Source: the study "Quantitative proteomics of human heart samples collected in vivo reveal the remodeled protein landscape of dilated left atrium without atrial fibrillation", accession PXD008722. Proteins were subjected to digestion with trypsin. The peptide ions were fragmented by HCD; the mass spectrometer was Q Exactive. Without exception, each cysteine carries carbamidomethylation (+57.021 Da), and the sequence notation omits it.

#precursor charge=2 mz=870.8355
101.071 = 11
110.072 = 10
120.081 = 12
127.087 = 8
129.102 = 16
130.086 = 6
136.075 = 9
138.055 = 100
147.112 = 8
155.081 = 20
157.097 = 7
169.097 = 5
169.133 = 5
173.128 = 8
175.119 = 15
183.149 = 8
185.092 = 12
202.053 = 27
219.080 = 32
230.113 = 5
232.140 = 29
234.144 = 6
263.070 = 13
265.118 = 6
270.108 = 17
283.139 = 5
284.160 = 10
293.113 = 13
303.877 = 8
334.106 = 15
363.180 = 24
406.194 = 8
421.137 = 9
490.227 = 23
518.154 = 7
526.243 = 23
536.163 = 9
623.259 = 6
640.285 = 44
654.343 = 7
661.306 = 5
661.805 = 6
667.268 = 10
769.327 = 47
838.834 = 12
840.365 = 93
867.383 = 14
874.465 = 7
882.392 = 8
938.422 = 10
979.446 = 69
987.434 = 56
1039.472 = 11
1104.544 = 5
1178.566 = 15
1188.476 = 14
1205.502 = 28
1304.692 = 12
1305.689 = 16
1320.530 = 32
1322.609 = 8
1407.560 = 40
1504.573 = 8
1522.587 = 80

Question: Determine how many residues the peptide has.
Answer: A total of 14 residues.

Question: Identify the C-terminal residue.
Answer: Arginine, i.e. R.

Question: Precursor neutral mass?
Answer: With 1.00728 as the proton mass, (m/z − 1.00728) × 2 = 1739.656 Da.

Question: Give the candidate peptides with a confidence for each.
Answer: AM(ox)DSDW(diox)FAENYMGR
Chance of being right: 0.90

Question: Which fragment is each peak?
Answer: 120.081: F immonium, 136.075: Y immonium, 155.081: b2-CH4SO, 175.119: y1, 219.080: b2, 232.140: y2, 263.070: M(ox)D internal, 270.108: b3-CH4SO, 334.106: b3, 363.180: y3, 421.137: b4, 518.154: b5-H2O, 526.243: y4, 536.163: b5, 623.259: y5-NH3, 640.285: y5, 769.327: y6, 838.834: parent-CH4SO^2, 840.365: y7, 987.434: y8, 1188.476: y9-NH3, 1205.502: y9, 1320.530: y10, 1407.560: y11, 1504.573: y12-H2O, 1522.587: y12

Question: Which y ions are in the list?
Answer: y1, y2, y3, y4, y5, y6, y7, y8, y9, y10, y11 and y12.

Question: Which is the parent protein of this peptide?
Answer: Trifunctional enzyme subunit beta, mitochondrial (HADHB, P55084), residues 392 to 405.